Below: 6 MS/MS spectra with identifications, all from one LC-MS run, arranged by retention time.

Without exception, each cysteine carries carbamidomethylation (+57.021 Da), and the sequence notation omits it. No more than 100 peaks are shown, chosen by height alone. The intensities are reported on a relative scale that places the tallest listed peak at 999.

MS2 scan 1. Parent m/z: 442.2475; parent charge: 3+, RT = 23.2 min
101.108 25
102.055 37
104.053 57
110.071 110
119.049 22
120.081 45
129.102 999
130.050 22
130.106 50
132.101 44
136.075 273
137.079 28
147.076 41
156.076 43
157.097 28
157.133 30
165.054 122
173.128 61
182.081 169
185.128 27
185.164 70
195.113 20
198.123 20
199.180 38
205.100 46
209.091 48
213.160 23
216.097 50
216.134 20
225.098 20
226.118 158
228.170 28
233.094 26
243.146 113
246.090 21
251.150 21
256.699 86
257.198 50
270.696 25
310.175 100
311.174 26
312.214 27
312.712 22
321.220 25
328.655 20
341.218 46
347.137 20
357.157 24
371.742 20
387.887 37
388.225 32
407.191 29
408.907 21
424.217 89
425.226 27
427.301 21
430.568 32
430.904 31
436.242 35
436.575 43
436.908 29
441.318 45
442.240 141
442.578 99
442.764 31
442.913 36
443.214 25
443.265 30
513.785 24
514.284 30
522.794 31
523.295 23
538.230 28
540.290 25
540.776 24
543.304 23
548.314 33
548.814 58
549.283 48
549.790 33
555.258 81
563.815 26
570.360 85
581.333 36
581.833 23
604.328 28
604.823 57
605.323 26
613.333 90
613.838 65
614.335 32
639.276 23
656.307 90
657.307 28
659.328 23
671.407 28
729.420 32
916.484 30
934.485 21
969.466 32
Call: VKKALETMNKY [99%]
Mods: none; Matched intensity: 32%; Organism: Homo sapiens; Residues whose order the peaks leave open: none
Labelled peaks: 101.108 [imm(K)], 102.055 [imm(E)], 104.053 [imm(M)], 136.075 [imm(Y)], 137.079 [imm(Y) isotope], 147.076 [y2-NH3 2+], 182.081 [y1], 228.170 [b2], 270.696 [b5 2+], 310.175 [y2], 328.655 [y5 2+], 347.137 [int TMN], 407.191 [y3-NH3], 424.217 [y3], 427.301 [b4], 436.242 [precursor-H2O 3+], 436.575 [precursor-NH3 3+], 436.908 [precursor-NH3 3+ isotope], 441.318 [int KKAL], 538.230 [y4-NH3], 540.776 [y9-NH3 2+], 549.283 [y9 2+], 555.258 [y4], 563.815 [b10-NH3 2+], 604.328 [y10-H2O 2+], 604.823 [y10-NH3 2+], 605.323 [y10-NH3 2+ isotope], 613.333 [y10 2+], 613.838 [y10 2+ isotope], 614.335 [y10 2+ 2nd isotope], 639.276 [y5-NH3], 656.307 [y5], 657.307 [y5 isotope], 969.466 [y8]

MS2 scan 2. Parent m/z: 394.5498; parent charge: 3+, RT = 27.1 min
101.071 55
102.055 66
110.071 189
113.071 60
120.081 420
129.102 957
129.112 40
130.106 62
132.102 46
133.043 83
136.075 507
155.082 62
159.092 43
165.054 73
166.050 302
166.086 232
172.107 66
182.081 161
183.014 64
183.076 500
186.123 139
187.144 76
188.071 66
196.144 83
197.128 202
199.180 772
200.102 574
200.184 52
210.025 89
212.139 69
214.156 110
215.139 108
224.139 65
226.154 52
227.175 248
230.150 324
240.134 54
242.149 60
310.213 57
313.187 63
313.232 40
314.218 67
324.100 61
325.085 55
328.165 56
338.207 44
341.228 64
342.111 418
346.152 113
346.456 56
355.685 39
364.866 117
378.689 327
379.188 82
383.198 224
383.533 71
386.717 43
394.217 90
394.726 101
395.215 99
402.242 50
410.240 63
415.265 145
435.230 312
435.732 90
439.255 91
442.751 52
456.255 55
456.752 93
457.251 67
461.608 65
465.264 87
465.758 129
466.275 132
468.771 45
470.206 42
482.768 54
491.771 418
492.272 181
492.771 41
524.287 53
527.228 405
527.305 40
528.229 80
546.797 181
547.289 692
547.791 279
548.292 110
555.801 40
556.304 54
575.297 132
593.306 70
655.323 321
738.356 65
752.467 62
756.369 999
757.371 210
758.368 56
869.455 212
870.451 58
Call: AQLITKGKCY [99%]
Mods: only the fixed ones; Matched intensity: 66%; Organism: Homo sapiens; Residues whose order the peaks leave open: none
Labelled peaks: 101.071 [imm(Q)], 133.043 [imm(C(cam))], 136.075 [imm(Y)], 172.107 [a2], 182.081 [y1], 183.076 [b2-NH3], 186.123 [int KG], 187.144 [int IT-CO], 197.128 [int IT-H2O], 199.180 [int LI-CO], 200.102 [b2], 200.184 [int LI-CO isotope], 212.139 [int TK-H2O], 214.156 [int QL-CO], 215.139 [int IT], 227.175 [int LI], 230.150 [int TK], 242.149 [int QL], 313.187 [b3], 314.218 [int KGK], 324.100 [y2-H2O], 328.165 [y5 2+], 342.111 [y2], 346.152 [int GKC], 378.689 [y6 2+], 379.188 [y6 2+ isotope], 415.265 [int TKGK], 435.230 [y7 2+], 435.732 [y7 2+ isotope], 470.206 [y3], 482.768 [y8-H2O 2+], 491.771 [y8 2+], 492.272 [y8 2+ isotope], 492.771 [y8 2+ 2nd isotope], 527.228 [y4], 528.229 [y4 isotope], 546.797 [y9-H2O 2+], 547.289 [y9-NH3 2+], 547.791 [y9-NH3 2+ isotope], 548.292 [y9-NH3 2+ 2nd isotope], 555.801 [y9 2+], 556.304 [y9 2+ isotope], 655.323 [y5], 738.356 [y6-H2O], 756.369 [y6], 757.371 [y6 isotope], 758.368 [y6 2nd isotope], 869.455 [y7], 870.451 [y7 isotope]

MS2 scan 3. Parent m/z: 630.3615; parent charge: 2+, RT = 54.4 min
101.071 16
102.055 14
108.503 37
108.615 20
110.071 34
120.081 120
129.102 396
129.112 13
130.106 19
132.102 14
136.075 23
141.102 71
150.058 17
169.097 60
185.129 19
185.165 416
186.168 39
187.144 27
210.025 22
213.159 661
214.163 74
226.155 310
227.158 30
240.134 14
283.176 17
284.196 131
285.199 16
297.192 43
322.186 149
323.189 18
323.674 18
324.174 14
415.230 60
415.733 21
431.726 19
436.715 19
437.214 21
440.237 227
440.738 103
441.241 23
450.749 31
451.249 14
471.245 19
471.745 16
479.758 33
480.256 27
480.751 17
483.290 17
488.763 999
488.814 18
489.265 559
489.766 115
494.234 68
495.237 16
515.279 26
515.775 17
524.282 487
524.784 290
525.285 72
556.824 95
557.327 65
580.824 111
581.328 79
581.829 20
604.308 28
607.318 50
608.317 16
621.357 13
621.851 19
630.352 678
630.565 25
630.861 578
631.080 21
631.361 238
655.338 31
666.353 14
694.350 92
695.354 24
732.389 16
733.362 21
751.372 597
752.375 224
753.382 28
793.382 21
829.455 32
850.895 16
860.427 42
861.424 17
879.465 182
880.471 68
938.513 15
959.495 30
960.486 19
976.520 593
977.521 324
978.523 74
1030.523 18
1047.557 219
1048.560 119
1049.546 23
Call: VLAPKGSLGDRF [90%]
Mods: none; Matched intensity: 74%; Organism: Homo sapiens; Residues whose order the peaks leave open: R11-F12
Labelled peaks: 120.081 [imm(F)], 129.112 [imm(R)], 141.102 [int AP-CO], 169.097 [int AP], 185.129 [int LA], 185.165 [a2], 186.168 [a2 isotope], 213.159 [b2], 214.163 [b2 isotope], 226.155 [int PK], 227.158 [int PK isotope], 283.176 [int PKG], 284.196 [b3], 285.199 [b3 isotope], 297.192 [int APK], 322.186 [y2], 323.189 [y2 isotope], 431.726 [y8-NH3 2+], 437.214 [y3], 440.237 [y8 2+], 440.738 [y8 2+ isotope], 441.241 [y8 2+ 2nd isotope], 479.758 [y9-H2O 2+], 480.256 [y9-H2O 2+ isotope], 483.290 [int PKGSL], 488.763 [y9 2+], 489.265 [y9 2+ isotope], 489.766 [y9 2+ 2nd isotope], 494.234 [y4], 495.237 [y4 isotope], 515.279 [y10-H2O 2+], 524.282 [y10 2+], 524.784 [y10 2+ isotope], 525.285 [y10 2+ 2nd isotope], 580.824 [y11 2+], 581.328 [y11 2+ isotope], 581.829 [y11 2+ 2nd isotope], 607.318 [y5], 608.317 [y5 isotope], 621.357 [precursor-H2O 2+], 694.350 [y6], 695.354 [y6 isotope], 733.362 [y7-H2O], 751.372 [y7], 752.375 [y7 isotope], 753.382 [y7 2nd isotope], 879.465 [y8], 880.471 [y8 isotope], 959.495 [y9-NH3], 976.520 [y9], 977.521 [y9 isotope], 978.523 [y9 2nd isotope], 1030.523 [y10-NH3], 1047.557 [y10], 1048.560 [y10 isotope]

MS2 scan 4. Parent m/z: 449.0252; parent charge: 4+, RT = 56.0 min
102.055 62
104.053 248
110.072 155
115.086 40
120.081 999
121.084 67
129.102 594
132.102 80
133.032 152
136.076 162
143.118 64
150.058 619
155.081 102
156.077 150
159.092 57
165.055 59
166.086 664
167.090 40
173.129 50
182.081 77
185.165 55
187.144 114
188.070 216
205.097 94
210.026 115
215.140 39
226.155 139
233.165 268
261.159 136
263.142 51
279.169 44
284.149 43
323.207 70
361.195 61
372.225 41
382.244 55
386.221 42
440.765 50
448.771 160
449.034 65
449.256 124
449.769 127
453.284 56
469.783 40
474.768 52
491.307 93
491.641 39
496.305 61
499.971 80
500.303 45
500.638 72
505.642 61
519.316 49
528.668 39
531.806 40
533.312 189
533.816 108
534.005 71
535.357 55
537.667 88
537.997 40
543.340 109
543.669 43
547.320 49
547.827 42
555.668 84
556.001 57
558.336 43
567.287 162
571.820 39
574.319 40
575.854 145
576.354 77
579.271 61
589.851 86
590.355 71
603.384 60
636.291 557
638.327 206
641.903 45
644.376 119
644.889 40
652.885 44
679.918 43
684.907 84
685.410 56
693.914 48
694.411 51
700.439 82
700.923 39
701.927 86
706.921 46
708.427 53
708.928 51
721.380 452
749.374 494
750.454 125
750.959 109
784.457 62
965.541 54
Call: KPGVEAIRKNPPKVLF [99%]
Mods: none; Matched intensity: 27%; Organism: Homo sapiens; Residues whose order the peaks leave open: G3-V4, A6-N10
Labelled peaks: 102.055 [imm(E)], 120.081 [imm(F)], 121.084 [imm(F) isotope], 166.086 [y1], 167.090 [y1 isotope], 226.155 [b2], 261.159 [y2-H2O], 279.169 [y2], 323.207 [int PPK], 382.244 [b4], 505.642 [b14 3+], 535.357 [int PPKVL], 543.340 [b15 3+], 547.320 [b10 2+], 547.827 [b10 2+ isotope], 555.668 [y15 3+], 556.001 [y15 3+ isotope], 603.384 [y5], 641.903 [y11 2+], 644.376 [b12 2+], 700.439 [y6], 708.427 [b13 2+], 708.928 [b13 2+ isotope], 784.457 [y14 2+]

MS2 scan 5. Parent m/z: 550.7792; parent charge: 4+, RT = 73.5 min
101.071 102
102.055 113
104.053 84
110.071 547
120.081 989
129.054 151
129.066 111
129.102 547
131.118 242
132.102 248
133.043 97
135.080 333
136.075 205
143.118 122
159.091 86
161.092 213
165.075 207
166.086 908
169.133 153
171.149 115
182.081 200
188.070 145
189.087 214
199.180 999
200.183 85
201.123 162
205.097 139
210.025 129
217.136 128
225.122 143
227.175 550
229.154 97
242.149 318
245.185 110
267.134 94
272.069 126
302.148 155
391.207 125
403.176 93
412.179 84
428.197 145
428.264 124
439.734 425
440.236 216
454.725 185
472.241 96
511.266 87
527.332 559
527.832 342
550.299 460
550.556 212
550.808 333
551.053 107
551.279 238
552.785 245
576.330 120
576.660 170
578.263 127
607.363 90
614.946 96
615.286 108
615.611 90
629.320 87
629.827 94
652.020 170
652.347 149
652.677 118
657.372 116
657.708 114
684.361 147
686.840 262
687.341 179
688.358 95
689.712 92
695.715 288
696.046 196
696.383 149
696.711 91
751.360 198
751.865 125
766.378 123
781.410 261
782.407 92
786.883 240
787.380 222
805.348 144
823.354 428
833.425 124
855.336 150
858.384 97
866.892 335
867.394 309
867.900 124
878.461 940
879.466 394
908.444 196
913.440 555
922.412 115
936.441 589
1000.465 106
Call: IILQCAEDIEHPPPGRAHF [99%]
Mods: only the fixed ones; Matched intensity: 42%; Organism: Homo sapiens; Residues whose order the peaks leave open: L3-Q4, I9-H11, P14-H18
Labelled peaks: 101.071 [imm(Q)], 102.055 [imm(E)], 110.071 [imm(H)], 120.081 [imm(F)], 133.043 [imm(C(cam))], 166.086 [y1], 199.180 [a2], 200.183 [a2 isotope], 227.175 [b2], 391.207 [y7 2+], 439.734 [y8 2+], 440.236 [y8 2+ isotope], 578.263 [y15 3+], 629.320 [y11 2+], 629.827 [y11 2+ isotope], 684.361 [y6], 686.840 [y12 2+], 687.341 [y12 2+ isotope], 751.360 [y13 2+], 751.865 [y13 2+ isotope], 781.410 [y7], 782.407 [y7 isotope], 786.883 [y14 2+], 787.380 [y14 2+ isotope], 858.384 [y15-NH3 2+], 866.892 [y15 2+], 867.394 [y15 2+ isotope], 867.900 [y15 2+ 2nd isotope], 878.461 [y8], 879.466 [y8 isotope], 922.412 [y16-NH3 2+]

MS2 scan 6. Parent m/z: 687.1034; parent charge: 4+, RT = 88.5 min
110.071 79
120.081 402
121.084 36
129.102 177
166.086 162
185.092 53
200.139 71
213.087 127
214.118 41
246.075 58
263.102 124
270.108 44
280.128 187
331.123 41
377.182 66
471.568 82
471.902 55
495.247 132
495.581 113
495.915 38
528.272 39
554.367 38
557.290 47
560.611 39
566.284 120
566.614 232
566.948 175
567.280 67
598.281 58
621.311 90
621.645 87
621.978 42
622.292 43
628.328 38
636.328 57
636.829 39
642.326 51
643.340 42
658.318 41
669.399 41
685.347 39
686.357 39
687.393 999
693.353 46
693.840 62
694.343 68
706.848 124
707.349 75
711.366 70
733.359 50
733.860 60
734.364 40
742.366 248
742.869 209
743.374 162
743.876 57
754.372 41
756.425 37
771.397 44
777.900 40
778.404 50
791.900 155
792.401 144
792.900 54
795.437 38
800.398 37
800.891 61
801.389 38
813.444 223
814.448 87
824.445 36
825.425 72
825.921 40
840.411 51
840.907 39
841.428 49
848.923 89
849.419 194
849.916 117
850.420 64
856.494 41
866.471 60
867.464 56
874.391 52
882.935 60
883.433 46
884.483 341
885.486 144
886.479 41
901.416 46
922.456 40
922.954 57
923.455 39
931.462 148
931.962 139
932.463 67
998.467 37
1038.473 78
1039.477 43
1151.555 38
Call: AKLLQDSGAPDGTLNIIHGQHEAVNF [99%]
Mods: none; Matched intensity: 40%; Organism: Homo sapiens; Residues whose order the peaks leave open: A1-K2, L3-Q5, D6-S7, G12-I16, G19-V24
Labelled peaks: 110.071 [imm(H)], 120.081 [imm(F)], 121.084 [imm(F) isotope], 166.086 [y1], 185.092 [int PD-CO], 200.139 [b2], 213.087 [int PD], 214.118 [int VN], 263.102 [y2-NH3], 270.108 [int PDG], 280.128 [y2], 331.123 [int QDS], 554.367 [b5], 598.281 [int PDGTLN], 621.311 [y17 3+], 621.645 [y17 3+ isotope], 621.978 [y17 3+ 2nd isotope], 756.425 [b7], 795.437 [b8-H2O], 813.444 [b8], 814.448 [b8 isotope], 825.425 [y15 2+], 825.921 [y15 2+ isotope], 849.419 [y24 3+], 866.471 [b9-H2O], 882.935 [y16 2+], 883.433 [y16 2+ isotope], 884.483 [b9], 885.486 [b9 isotope], 901.416 [y8], 922.456 [y17-H2O 2+], 922.954 [y17-NH3 2+], 923.455 [y17-NH3 2+ isotope], 931.462 [y17 2+], 931.962 [y17 2+ isotope], 932.463 [y17 2+ 2nd isotope], 1038.473 [y9], 1039.477 [y9 isotope], 1151.555 [y10]

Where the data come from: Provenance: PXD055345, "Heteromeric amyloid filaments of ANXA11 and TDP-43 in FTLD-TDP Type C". The sample was taken from Homo sapiens. Conditions of this sample: material: prefrontal cortex, sarkosyl-insoluble filament extract; clinical group: FTLD-TDP type C; extract: sarkosyl-insoluble, chymotrypsin digest; fraction: 4. Proteolytic enzyme: chymotrypsin. Spectra were acquired by HCD fragmentation; the instrument was Q Exactive Plus.